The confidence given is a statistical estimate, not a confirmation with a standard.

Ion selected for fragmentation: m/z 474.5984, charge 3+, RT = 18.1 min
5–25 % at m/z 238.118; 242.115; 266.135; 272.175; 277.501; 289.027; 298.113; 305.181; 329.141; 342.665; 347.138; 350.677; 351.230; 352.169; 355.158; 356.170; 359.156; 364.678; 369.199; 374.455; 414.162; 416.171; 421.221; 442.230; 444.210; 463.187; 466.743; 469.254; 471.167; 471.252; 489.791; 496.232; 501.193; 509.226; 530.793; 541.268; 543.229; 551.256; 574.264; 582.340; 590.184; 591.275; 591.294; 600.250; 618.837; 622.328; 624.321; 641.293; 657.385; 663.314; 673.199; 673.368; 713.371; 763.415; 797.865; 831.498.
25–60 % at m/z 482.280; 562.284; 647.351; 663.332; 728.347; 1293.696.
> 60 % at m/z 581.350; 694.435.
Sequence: KGSGNFHIVIHGR
Certainty: 0.99
PTMs: none
Elemental formula: C63H100N22O16
Calculated monoisotopic mass: 1420.7688 Da
Mass error: +3.2 ppm
Share of listed intensity explained: 48%
Taxon: Caulobacter vibrioides
Observed mass: 1420.773 Da
Order not shown by the fragments: S3-N5, H11-R13
Peak labels: y5+ = 581.350 | y6+ = 694.435 | y12+ = 1293.696 | y4+ = 482.280 | b7+ = 728.347 | y12++ = 647.351 | b6-NH3+ = 574.264 | b6+ = 591.294 | y3+ = 369.199 | y3-NH3+ = 352.169 | y11++ = 618.837 | y7+ = 831.498 | y8++ = 489.791 | b8++ = 421.221 | b7-NH3++ = 356.170 | b7++ = 364.678

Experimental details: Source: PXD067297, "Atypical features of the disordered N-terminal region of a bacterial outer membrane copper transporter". Sample source (organism): Caulobacter vibrioides NA1000. Recorded for this sample: strain: NA1000; medium: PYE. Proteins were digested with trypsin. For these measurements the instrument was timsTOF Pro.